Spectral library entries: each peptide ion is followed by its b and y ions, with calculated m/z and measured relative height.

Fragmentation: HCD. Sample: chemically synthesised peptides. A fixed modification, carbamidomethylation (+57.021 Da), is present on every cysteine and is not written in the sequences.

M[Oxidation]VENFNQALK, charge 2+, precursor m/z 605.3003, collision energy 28
<pre>
147.113 15.0 <y1>;
247.111 36.0 <b2>;
260.197 10.0 <y2>;
331.234 11.0 <y3>;
376.154 20.0 <b3>;
459.293 5.0 <y4>;
490.197 5.0 <b4>;
637.265 5.0 <b5>;
720.404 20.0 <y6>;
751.308 2.0 <b6>;
834.447 47.0 <y7>;
879.367 2.0 <b7>;
950.404 3.0 <b8>;
963.489 100.0 <y8>;
1062.558 14.0 <y9>
</pre>

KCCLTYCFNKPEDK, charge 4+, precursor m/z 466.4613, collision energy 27
<pre>
147.113 16.0 <y1>;
225.085 4.0 <b3^2>;
244.621 3.0 <y4^2>;
262.140 21.0 <y2>;
289.133 4.0 <b2>;
308.669 1.0 <y5^2>;
332.151 39.0 <b5^2>;
346.496 9.0 <y8^3>;
365.690 6.0 <y6^2>;
391.182 4.0 <y3>;
400.850 15.0 <y9^3>;
434.533 4.0 <y10^3>;
439.224 33.0 <y7^2>;
449.164 49.0 <b3>;
472.227 5.0 <y11^3>;
488.235 32.0 <y4>;
519.240 100.0 <y8^2>;
562.248 33.0 <b4>;
567.232 2.0 <b8^2>;
572.911 2.0 <b13^3>;
600.771 98.0 <y9^2>;
616.330 7.0 <y5>;
651.295 34.0 <y10^2>;
663.295 19.0 <b5>;
707.837 1.0 <y11^2>;
730.373 10.0 <y6>;
826.359 4.0 <b6>;
877.441 12.0 <y7>;
1037.472 4.0 <y8>
</pre>

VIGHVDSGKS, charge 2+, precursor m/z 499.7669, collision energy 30
<pre>
106.050 13.0 <y1>;
213.160 26.0 <b2>;
234.145 8.0 <y2>;
270.181 11.0 <b3>;
291.166 5.0 <y3>;
311.171 3.0 <b6^2>;
365.180 17.0 <y7^2>;
378.198 23.0 <y4>;
393.691 72.0 <y8^2>;
407.240 17.0 <b4>;
447.246 21.0 <b9^2>;
450.233 50.0 <y9^2>;
493.225 13.0 <y5>;
506.309 11.0 <b5>;
592.294 26.0 <y6>;
621.336 20.0 <b6>;
708.367 8.0 <b7>;
729.353 11.0 <y7>;
765.389 28.0 <b8>;
786.374 100.0 <y8>;
893.484 3.0 <b9>;
899.458 12.0 <y9>
</pre>

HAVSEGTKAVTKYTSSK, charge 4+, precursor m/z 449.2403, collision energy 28
<pre>
147.113 46.1 <y1>;
209.103 38.5 <b2>;
234.145 15.4 <y2>;
293.148 23.1 <y5^2>;
308.172 15.4 <b3>;
321.177 23.1 <y3>;
395.204 15.4 <b4>;
422.225 69.2 <y4>;
424.238 46.1 <y12^3>;
441.227 30.8 <b9^2>;
458.245 23.1 <b13^3>;
490.762 15.4 <b10^2>;
492.772 23.1 <y9^2>;
496.263 15.4 <y14^3>;
524.246 15.4 <b5>;
529.286 23.1 <y15^3>;
541.285 76.9 <b11^2>;
552.965 7.7 <y16^3>;
556.819 15.4 <y10^2>;
581.268 15.4 <b6>;
585.288 100.0 <y5>;
605.333 30.8 <b12^2>;
635.854 7.7 <y12^2>;
682.315 15.4 <b7>;
700.375 15.4 <y13^2>;
743.891 23.1 <y14^2>
</pre>

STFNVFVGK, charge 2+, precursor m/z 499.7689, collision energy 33
<pre>
147.113 16.0 <y1>;
189.087 62.0 <b2>;
204.134 100.0 <y2>;
303.203 76.0 <y3>;
336.155 2.0 <b3>;
405.729 4.0 <y7^2>;
450.198 7.0 <b4>;
450.271 97.0 <y4>;
549.267 4.0 <b5>;
549.340 51.0 <y5>;
663.382 85.0 <y6>;
810.451 86.0 <y7>;
911.499 3.0 <y8>
</pre>

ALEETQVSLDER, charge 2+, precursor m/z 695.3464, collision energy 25
<pre>
175.119 5.0 <y1>;
185.128 48.0 <b2>;
304.162 25.0 <y2>;
314.171 20.0 <b3>;
419.188 19.0 <y3>;
443.214 15.0 <b4>;
474.243 4.0 <y8^2>;
532.273 14.0 <y4>;
544.261 9.0 <b5>;
603.286 12.0 <y10^2>;
619.305 100.0 <y5>;
659.828 4.0 <y11^2>;
672.320 14.0 <b6>;
718.373 59.0 <y6>;
771.388 17.0 <b7>;
846.432 39.0 <y7>;
858.420 3.0 <b8>;
947.479 55.0 <y8>;
1076.522 40.0 <y9>;
1086.531 1.0 <b10>;
1205.564 34.0 <y10>
</pre>

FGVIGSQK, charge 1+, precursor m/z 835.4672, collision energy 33
<pre>
147.113 11.0 <y1>;
205.097 23.0 <b2>;
275.171 29.0 <y2>;
304.166 66.0 <b3>;
362.203 44.0 <y3>;
417.250 8.0 <b4>;
419.225 100.0 <y4>;
474.271 8.0 <b5>;
532.309 72.0 <y5>;
561.303 6.0 <b6>;
631.377 12.0 <y6>;
688.399 13.0 <y7>;
689.362 7.0 <b7>
</pre>

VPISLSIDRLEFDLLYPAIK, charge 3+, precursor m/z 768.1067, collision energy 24
<pre>
147.113 8.5 <y1>;
197.128 39.0 <b2>;
260.197 3.4 <y2>;
310.213 20.3 <b3>;
397.245 10.2 <b4>;
428.287 20.3 <y4>;
510.329 8.5 <b5>;
547.832 3.4 <b10^2>;
591.350 18.6 <y5>;
597.361 3.4 <b6>;
612.353 13.6 <b11^2>;
685.888 5.1 <b12^2>;
704.434 15.3 <y6>;
739.424 6.8 <y12^2>;
743.401 18.6 <b13^2>;
796.938 10.2 <y13^2>;
799.943 13.6 <b14^2>;
817.518 10.2 <y7>;
853.480 13.6 <y14^2>;
856.485 11.9 <b15^2>;
896.996 56.0 <y15^2>;
932.545 6.8 <y8>;
938.017 6.8 <b16^2>;
953.538 23.7 <y16^2>;
997.054 100.0 <y17^2>;
1053.596 59.4 <y18^2>;
1078.604 1.7 <b19^2>;
1079.614 10.2 <y9>;
1102.122 16.9 <y19^2>;
1223.699 1.7 <b11>
</pre>

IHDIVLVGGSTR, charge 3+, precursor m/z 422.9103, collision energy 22
<pre>
239.124 3.0 <y5^2>;
251.150 2.0 <b2>;
276.167 1.0 <y2>;
288.659 12.0 <y6^2>;
289.668 1.0 <b5^2>;
345.201 1.0 <y7^2>;
346.211 3.0 <b6^2>;
363.199 4.0 <y3>;
366.177 3.0 <b3>;
395.745 2.0 <b7^2>;
420.220 15.0 <y4>;
477.242 100.0 <y5>;
479.261 10.0 <b4>;
576.310 22.0 <y6>;
577.320 6.0 <y11^2>;
578.330 39.0 <b5>;
689.394 2.0 <y7>;
691.414 48.0 <b6>;
790.482 2.0 <b7>
</pre>